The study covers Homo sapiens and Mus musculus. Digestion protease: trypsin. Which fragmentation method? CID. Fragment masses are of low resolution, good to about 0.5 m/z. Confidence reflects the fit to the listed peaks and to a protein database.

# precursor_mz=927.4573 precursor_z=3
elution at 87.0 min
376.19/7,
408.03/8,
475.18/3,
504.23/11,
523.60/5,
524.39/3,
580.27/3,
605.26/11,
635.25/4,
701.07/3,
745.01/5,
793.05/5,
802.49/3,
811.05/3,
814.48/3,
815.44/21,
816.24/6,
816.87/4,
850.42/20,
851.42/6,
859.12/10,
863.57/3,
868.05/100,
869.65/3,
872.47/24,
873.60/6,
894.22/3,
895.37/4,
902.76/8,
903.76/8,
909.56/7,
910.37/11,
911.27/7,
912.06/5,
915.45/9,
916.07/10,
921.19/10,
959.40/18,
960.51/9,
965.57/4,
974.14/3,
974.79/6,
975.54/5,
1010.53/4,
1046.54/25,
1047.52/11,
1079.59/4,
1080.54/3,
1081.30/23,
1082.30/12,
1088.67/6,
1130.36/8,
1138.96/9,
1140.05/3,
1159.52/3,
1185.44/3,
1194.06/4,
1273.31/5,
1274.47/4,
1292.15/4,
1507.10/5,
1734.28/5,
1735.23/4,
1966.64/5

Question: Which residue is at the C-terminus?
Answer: Lysine (K).

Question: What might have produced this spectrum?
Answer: [TMT6plex]-MNC[Carbamidomethyl]GTQC[Carbamidomethyl]PNSQNLSSGPLTQK[TMT6plex]
Certainty: 99%

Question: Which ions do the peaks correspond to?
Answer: 376.19 is y1 | 504.23 is y2 | 605.26 is y3 | 815.44 is y5 | 872.47 is y6 | 959.40 is y7 | 1046.54 is y8 | 1159.52 is y9 | 580.27 is y9++ | 745.01 is y12++ | 850.42 is y14++ | 475.18 is b2 | 635.25 is b3 | 1081.30 is b7 | 868.05 is b13++ | 1138.96 is b19++ | 859.12 is b13-H2O++ | 1079.59 is b18-H2O++ | 1194.06 is b20-H2O++ | 902.76 is b14-H2O++ or b14-NH3++ | 873.60 is y6 isotope | 960.51 is y7 isotope | 1047.52 is y8 isotope | 1082.30 is b7 isotope

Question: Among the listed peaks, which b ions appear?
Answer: b2, b3, b7, b13 and b19.

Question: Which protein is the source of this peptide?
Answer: Brain and acute leukemia cytoplasmic protein (Baalc, Q8VHV1, Mus musculus), residues 81 to 101.